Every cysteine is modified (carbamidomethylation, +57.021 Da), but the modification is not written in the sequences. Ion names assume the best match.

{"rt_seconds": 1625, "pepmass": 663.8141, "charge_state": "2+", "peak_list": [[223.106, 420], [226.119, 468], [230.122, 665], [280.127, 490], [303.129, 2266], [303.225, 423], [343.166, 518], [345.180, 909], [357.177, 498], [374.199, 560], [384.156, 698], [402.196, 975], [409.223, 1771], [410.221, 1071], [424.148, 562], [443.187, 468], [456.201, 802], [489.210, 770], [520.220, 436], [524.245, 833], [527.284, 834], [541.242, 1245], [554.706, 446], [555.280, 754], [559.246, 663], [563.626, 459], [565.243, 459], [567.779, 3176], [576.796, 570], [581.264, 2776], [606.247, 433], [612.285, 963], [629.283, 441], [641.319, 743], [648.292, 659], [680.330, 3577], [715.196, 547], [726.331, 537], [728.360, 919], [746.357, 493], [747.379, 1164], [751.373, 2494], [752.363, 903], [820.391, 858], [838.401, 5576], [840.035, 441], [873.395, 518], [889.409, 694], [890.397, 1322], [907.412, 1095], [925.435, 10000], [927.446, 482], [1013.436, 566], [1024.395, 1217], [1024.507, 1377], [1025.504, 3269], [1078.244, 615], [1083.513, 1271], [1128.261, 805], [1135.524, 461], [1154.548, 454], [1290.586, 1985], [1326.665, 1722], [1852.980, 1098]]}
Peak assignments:
* 409.223 = y3 +YAR
* 524.245 = y4 +D
* 581.264 = y5 +G
* 680.330 = y6 +V
* 751.373 = y7 +A
* 838.401 = y8 +S
* 925.435 = y9 +S
* 1024.507 = y10 +V
* 576.796 = y11^2+ +Q
* 303.129 = b3 +SSQ
* 402.196 = b4 +V
* 746.357 = b8
* 820.391 = y8-18
* 907.412 = y9-18
* 1135.524 = y11-17
* 567.779 = y11-18^2+
* 559.246 = b6-17
* 629.283 = b7-18
* 728.360 = b8-18
Leading candidate: SSQVSSAVGDYAR [very strong, 99%]
Modifications: none; Bond coverage: 9 of 12; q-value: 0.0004

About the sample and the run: Enzyme: trypsin. Source instrument: timsTOF Pro.